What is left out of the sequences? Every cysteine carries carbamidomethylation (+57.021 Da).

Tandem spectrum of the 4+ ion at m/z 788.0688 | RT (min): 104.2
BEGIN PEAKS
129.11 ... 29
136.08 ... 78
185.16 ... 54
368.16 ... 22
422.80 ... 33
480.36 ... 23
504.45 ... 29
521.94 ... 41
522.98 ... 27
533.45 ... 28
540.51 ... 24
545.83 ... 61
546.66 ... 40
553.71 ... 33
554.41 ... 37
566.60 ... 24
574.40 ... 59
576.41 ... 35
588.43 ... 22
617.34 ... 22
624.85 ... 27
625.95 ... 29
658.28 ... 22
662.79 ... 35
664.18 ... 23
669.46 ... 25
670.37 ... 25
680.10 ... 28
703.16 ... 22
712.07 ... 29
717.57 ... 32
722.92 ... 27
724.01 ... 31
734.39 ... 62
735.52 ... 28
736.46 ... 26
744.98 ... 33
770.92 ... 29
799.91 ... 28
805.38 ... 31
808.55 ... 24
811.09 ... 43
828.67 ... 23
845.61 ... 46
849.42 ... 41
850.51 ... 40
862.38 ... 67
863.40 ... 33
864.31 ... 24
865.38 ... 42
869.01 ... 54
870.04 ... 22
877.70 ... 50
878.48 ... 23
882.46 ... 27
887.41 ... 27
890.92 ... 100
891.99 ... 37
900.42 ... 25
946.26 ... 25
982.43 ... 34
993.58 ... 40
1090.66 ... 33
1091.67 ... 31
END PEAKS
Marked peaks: 574.40 (y5) | 734.39 (y6 +C) | 862.38 (y7 +Q) | 993.58 (y8 +M) | 1090.66 (y9 +P) | 545.83 (y9^2) | 869.01 (y15^2) | 129.11 (y1-H2O) | 185.16 (b2-H3PO4) | 658.28 (b12-H3PO4^2) | 849.42 (b16-H3PO4^2) | 136.08 (imm(Y)) | 735.52 (y6 isotope) | 863.40 (y7 isotope)
First choice: S[Phospho]DEEHTFETADAGSS[Phospho]ATYPMQCSALRK (unlikely); alternatively S[Phospho]DEEHTFET[Phospho]ADAGSSATYPMQCSALRK (unlikely); alternatively S[Phospho]DEEHT[Phospho]FETADAGSSATYPMQCSALRK (unlikely); alternatively S[Phospho]DEEHTFETADAGSSAT[Phospho]YPMQCSALRK (unlikely)
The fragments leave the site open.
Neutral mass: 3148.246 Da

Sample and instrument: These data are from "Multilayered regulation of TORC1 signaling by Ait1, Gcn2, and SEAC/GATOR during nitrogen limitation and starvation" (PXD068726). Taxonomy: Saccharomyces cerevisiae. The proteins had been digested by trypsin. Instrument for these spectra: Orbitrap Fusion Lumos. MS2 resolution: low (0.5 m/z tolerance).